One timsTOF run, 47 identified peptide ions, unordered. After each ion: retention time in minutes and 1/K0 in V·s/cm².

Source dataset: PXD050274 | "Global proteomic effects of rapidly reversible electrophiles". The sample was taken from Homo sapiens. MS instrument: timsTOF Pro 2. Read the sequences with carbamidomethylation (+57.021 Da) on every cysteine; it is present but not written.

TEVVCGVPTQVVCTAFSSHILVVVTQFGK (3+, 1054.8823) RT 51.1 min; 1/K0 = 1.129
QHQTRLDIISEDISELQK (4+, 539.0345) RT 35.1 min; 1/K0 = 0.804
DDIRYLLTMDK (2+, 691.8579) RT 37.0 min; 1/K0 = 0.962
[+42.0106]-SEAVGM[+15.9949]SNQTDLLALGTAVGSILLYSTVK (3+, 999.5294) RT 55.9 min; 1/K0 = 1.200
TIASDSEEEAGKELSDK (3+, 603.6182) RT 24.8 min; 1/K0 = 0.860
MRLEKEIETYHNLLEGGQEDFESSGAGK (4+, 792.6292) RT 35.9 min; 1/K0 = 0.875
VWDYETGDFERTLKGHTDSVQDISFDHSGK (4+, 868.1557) RT 34.4 min; 1/K0 = 1.024
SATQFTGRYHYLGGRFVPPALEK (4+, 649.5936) RT 31.8 min; 1/K0 = 0.919
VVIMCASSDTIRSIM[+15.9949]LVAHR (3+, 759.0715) RT 43.0 min; 1/K0 = 0.908
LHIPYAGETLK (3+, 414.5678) RT 29.9 min; 1/K0 = 0.720
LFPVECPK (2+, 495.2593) RT 28.7 min; 1/K0 = 0.809
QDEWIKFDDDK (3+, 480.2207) RT 30.4 min; 1/K0 = 0.763
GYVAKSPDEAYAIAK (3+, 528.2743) RT 24.8 min; 1/K0 = 0.811
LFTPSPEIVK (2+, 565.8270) RT 32.6 min; 1/K0 = 0.866
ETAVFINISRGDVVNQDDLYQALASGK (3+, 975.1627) RT 42.8 min; 1/K0 = 1.019
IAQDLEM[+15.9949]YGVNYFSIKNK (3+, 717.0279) RT 36.2 min; 1/K0 = 0.937
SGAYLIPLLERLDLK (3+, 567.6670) RT 47.0 min; 1/K0 = 0.838
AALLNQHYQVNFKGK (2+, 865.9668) RT 26.7 min; 1/K0 = 1.098
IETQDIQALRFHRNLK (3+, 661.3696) RT 26.3 min; 1/K0 = 0.888
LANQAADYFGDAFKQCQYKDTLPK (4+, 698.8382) RT 34.8 min; 1/K0 = 0.924
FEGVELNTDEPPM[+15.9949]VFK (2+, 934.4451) RT 37.4 min; 1/K0 = 1.077
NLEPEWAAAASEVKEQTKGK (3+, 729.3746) RT 31.5 min; 1/K0 = 0.961
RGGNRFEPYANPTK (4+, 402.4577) RT 19.3 min; 1/K0 = 0.737
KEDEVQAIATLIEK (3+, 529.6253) RT 38.6 min; 1/K0 = 0.795
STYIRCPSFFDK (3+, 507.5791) RT 30.8 min; 1/K0 = 0.738
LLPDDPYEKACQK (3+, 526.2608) RT 24.8 min; 1/K0 = 0.801
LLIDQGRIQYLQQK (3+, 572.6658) RT 32.2 min; 1/K0 = 0.839
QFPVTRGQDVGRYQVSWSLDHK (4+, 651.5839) RT 30.6 min; 1/K0 = 0.893
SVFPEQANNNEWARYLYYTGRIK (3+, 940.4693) RT 38.8 min; 1/K0 = 1.077
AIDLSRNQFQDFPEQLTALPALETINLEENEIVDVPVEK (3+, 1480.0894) RT 53.0 min; 1/K0 = 1.248
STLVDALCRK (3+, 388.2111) RT 27.6 min; 1/K0 = 0.717
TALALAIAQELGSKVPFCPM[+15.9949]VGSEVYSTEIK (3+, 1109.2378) RT 49.6 min; 1/K0 = 1.145
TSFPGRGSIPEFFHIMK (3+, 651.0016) RT 38.6 min; 1/K0 = 0.914
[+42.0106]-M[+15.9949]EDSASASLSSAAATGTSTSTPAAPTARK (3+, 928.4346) RT 26.9 min; 1/K0 = 1.097
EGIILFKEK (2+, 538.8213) RT 30.2 min; 1/K0 = 0.881
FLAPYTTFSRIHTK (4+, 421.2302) RT 30.8 min; 1/K0 = 0.722
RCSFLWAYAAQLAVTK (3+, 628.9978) RT 42.7 min; 1/K0 = 0.902
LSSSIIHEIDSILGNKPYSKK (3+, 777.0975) RT 40.3 min; 1/K0 = 0.946
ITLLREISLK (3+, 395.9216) RT 34.7 min; 1/K0 = 0.724
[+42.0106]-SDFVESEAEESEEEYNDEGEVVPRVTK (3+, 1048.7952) RT 38.5 min; 1/K0 = 1.054
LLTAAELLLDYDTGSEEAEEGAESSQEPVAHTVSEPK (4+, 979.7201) RT 43.9 min; 1/K0 = 1.134
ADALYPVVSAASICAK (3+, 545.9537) RT 36.7 min; 1/K0 = 0.870
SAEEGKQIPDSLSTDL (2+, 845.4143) RT 32.6 min; 1/K0 = 1.039
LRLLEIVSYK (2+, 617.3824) RT 36.4 min; 1/K0 = 0.910
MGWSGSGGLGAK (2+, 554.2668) RT 27.1 min; 1/K0 = 0.844
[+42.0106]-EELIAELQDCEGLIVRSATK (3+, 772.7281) RT 50.6 min; 1/K0 = 0.991
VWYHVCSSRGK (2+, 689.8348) RT 19.5 min; 1/K0 = 0.939